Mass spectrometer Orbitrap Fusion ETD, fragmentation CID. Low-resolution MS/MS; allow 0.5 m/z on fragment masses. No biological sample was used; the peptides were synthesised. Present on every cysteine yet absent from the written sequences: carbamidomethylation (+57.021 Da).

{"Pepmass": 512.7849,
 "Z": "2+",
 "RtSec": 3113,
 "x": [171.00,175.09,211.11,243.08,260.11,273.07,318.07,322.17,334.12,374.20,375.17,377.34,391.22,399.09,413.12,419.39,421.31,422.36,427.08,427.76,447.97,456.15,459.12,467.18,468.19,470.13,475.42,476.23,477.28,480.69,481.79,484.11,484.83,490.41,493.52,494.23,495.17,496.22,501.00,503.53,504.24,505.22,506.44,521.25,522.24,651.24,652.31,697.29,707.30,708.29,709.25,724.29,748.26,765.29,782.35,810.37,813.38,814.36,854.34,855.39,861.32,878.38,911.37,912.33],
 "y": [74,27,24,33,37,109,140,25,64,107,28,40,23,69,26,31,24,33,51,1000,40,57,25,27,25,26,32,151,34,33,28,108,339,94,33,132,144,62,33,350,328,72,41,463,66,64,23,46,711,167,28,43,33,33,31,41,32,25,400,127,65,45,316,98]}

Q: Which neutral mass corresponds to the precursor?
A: Neutral mass: 1023.555 Da; formula: (m/z − 1.00728) × 2.

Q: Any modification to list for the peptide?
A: No, none.

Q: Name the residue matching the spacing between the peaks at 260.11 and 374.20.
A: The residue matching the gap of 114.09 is asparagine (N), residue mass 114.04.

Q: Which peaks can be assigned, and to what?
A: 260.11 = y2+, 374.20 = y3+, 521.25 = y4+, 707.30 = y5+, 854.34 = y6+, 427.76 = y6++, 484.11 = y7++, 171.00 = b2+, 318.07 = b3+, 651.24 = b5+, 765.29 = b6+, 878.38 = b7+, 243.08 = y2-NH3+, 748.26 = b6-NH3+, 861.32 = b7-NH3+, 476.23 = a4+, 503.53 = precursor-H2O++, 375.17 = y3+ iso1, 522.24 = y4+ iso1, 652.31 = b5+ iso1, 708.29 = y5+ iso1, 855.39 = y6+ iso1

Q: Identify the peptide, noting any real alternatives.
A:
  GIFWFNIK (0.99)

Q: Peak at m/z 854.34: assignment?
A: The ion y6+ accounts for m/z 854.34: the last 6 residues (FWFNIK), charge 1+.

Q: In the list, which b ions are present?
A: b2, b3, b5, b6 and b7.

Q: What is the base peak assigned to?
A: m/z 427.76 is y6++: the last 6 residues (FWFNIK), charge 2+.

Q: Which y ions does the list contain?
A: y2, y3, y4, y5, y6 and y7.